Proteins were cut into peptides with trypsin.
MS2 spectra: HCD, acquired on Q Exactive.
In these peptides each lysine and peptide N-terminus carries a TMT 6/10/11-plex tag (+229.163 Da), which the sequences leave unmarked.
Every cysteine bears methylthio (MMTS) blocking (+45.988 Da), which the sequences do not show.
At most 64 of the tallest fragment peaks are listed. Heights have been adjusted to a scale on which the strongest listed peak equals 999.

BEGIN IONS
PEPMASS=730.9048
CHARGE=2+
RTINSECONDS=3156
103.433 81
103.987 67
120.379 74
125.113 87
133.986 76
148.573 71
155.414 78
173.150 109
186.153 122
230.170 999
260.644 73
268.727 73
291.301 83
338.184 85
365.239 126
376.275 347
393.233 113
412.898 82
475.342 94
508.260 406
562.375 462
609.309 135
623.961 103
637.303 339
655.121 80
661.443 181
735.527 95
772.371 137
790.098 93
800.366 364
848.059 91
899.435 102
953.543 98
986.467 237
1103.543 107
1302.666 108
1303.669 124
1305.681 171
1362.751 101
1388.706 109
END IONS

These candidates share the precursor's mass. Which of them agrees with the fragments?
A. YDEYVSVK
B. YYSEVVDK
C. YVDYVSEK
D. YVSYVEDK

YDEYVSVK, choice A.

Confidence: confident, 99%
Interpreted peaks:
230.170	intact tag
562.375	y3
508.260	b2
800.366	b4
376.275	y1
637.303	b3
986.467	b6
661.443	y4
772.371	a4
609.309	a3
365.239	a1
393.233	b1
899.435	b5
953.543	y6
475.342	y2